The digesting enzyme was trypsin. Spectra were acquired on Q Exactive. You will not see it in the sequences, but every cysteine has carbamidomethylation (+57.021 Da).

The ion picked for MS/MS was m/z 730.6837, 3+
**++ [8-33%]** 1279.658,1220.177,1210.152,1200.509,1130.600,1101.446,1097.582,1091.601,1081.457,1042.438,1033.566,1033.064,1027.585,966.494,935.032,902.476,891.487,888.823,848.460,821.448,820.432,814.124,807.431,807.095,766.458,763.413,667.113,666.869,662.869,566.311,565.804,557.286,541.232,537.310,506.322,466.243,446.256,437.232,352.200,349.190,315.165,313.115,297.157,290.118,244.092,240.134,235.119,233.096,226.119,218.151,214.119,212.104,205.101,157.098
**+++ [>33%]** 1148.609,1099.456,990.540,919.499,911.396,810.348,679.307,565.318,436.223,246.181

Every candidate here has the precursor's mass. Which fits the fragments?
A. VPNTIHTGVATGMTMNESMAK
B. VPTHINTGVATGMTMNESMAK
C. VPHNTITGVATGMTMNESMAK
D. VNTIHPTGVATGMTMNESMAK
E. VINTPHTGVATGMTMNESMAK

D, which is VNTIHPTGVATGMTMNESMAK.

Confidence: very strong
Annotation: 218.151 y(2) | 349.190 y(3) | 436.223 y(4) | 679.307 y(6) | 810.348 y(7) | 911.396 y(8) | 1042.438 y(9) | 1099.456 y(10) | 1200.509 y(11) | 214.119 b(2) | 315.165 b(3) | 565.318 b(5) | 763.413 b(7) | 820.432 b(8) | 919.499 b(9) | 990.540 b(10) | 1091.601 b(11) | 1148.609 b(12) | 1279.658 b(13) | 1081.457 y(10)-18 | 541.232 y(10)-18^2 | 297.157 b(3)-18 | 902.476 b(9)-17 | 1130.600 b(12)-18 | 565.804 b(12)-18^2 | 157.098 internal GV | 205.101 internal MT-28 | 233.096 internal MT | 235.119 internal HP | 244.092 internal NE | 290.118 internal TGM | 352.200 internal TIH | 466.243 internal NTIH